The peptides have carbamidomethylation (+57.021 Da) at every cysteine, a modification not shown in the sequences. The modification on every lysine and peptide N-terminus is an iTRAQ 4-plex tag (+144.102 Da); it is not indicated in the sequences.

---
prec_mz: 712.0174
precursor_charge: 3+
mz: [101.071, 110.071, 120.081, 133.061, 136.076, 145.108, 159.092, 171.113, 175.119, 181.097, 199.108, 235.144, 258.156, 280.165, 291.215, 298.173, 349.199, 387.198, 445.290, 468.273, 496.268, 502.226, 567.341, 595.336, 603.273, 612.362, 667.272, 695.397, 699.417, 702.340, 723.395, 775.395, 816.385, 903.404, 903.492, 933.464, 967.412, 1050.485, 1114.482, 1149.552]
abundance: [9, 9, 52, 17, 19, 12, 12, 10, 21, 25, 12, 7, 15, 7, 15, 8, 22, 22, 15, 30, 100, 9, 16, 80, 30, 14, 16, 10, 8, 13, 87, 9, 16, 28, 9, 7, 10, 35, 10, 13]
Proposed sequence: GFFVQPTVFSNVTDEM[Oxidation]R
Estimated probability: 0.99
Modifications: oxidation on M16
Formula: C93[13C]3H144N23[15N]O29S
Calculated mass: 2133.0323 Da
Backbone bonds with an ion: 8 of 16
Measured neutral mass: 2133.030 Da
Residues the ladder does not order: G1-F2, P6-V8, S10-V12, T13-M16
Labelled peaks: 101.071 is Imm-Q, 120.081 is Imm-F, 145.108 is whole tag, 171.113 is PT-CO internal, 175.119 is y1, 181.097 is PT-H2O internal, 199.108 is PT internal, 258.156 is y2-CH4SO, 349.199 is b2, 387.198 is y3-CH4SO, 468.273 is a3, 496.268 is b3, 502.226 is y4-CH4SO, 567.341 is a4, 595.336 is b4, 603.273 is y5-CH4SO, 667.272 is y5, 695.397 is a5, 702.340 is y6-CH4SO, 723.395 is b5, 816.385 is y7-CH4SO, 903.492 is b7-H2O, 967.412 is y8, 1050.485 is y9-CH4SO, 1114.482 is y9, 1149.552 is y10-CH4SO

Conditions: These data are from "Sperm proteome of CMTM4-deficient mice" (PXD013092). Taxon: Mus musculus. Experimental condition: material: sperm; itraq mix: Cmtm4 knockout and wild type. Enzyme: trypsin. Run on Q Exactive.